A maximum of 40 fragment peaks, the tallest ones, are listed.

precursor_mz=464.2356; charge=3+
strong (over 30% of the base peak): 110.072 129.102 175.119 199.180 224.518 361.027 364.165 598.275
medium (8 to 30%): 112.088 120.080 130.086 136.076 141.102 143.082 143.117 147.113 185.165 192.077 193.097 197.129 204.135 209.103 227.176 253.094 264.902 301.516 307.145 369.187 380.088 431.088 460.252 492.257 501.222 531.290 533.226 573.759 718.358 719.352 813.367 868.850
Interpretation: LLVDHNTPH[+57.0215]C[+57.0215]K - likely, 75%
Peak annotations: imm. H = 110.072 | y1-H2O = 129.102 | y1-NH3 = 130.086 | y1 = 147.113 | a2 = 199.180 | b2 = 227.176 | y2 = 307.145 | y3 = 501.222 | y8^2 = 533.226 | y9-H2O^2 = 573.759 | y4 = 598.275 | y6 = 813.367

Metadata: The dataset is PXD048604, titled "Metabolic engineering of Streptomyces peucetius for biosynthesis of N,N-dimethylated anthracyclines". The sample is from Streptomyces peucetius subsp. caesius. Protease: trypsin. The fragmentation method was HCD, and the measurements were made on Q Exactive HF.